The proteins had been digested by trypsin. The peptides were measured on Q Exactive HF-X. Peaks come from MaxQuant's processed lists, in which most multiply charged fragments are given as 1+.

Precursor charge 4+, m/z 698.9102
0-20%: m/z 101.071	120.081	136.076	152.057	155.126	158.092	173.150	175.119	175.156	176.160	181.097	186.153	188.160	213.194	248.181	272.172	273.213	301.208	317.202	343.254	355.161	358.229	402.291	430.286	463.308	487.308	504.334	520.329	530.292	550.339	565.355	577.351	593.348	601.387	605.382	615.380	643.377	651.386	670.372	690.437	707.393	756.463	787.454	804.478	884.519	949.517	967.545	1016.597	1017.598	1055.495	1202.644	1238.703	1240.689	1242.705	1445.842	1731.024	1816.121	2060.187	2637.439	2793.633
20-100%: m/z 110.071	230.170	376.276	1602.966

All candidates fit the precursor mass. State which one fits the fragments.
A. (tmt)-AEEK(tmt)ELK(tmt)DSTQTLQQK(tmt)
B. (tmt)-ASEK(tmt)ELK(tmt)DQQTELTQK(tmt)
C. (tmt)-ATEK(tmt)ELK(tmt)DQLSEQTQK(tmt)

Selected: C, (tmt)-ATEK(tmt)ELK(tmt)DQLSEQTQK(tmt). Matched b and y ions by option: 3 for A, 4 for B and 10 for C.

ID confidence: near certain
What each peak is: 101.071 [imm(Q)], 230.170 [whole tag], 273.213 [a(1)], 301.208 [b(1)], 376.276 [y(1)], 487.308 [y(2)-17], 504.334 [y(2)], 605.382 [y(3)], 615.380 [b(10)^3], 949.517 [y(6)], 1017.598 [b(5)], 1602.966 [b(8)], 1731.024 [b(9)], 2060.187 [b(12)]